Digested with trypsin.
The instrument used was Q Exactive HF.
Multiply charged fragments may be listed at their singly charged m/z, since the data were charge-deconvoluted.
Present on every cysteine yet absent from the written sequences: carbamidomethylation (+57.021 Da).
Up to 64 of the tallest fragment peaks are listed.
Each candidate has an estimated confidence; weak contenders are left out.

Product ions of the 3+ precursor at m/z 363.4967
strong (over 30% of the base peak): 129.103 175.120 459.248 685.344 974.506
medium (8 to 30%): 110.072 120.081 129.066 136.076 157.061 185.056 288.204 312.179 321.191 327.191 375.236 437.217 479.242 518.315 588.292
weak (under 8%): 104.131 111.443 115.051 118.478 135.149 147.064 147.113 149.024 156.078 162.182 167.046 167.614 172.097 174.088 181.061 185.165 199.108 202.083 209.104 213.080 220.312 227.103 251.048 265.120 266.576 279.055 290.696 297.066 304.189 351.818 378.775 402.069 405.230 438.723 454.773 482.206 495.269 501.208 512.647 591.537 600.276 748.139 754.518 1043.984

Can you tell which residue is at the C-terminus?
Arginine, symbol R.

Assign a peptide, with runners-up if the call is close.
SNSDPEFHR
Conf.: 99%

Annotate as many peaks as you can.
110.072 [imm H]; 120.081 [imm F]; 174.088 [a2]; 175.120 [y1]; 185.056 [b2-17]; 199.108 [internal PE-28]; 202.083 [b2]; 227.103 [internal PE]; 312.179 [y2]; 459.248 [y3]; 588.292 [y4]; 685.344 [y5]

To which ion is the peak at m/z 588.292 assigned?
mz=588.292; ion=y4; description=the last 4 residues (EFHR), charge 1+

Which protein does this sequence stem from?
BCLAF1 and THRAP3 family member 3 (Bclaf3, A2AG58), residues 528 to 536.

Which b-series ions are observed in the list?
b2.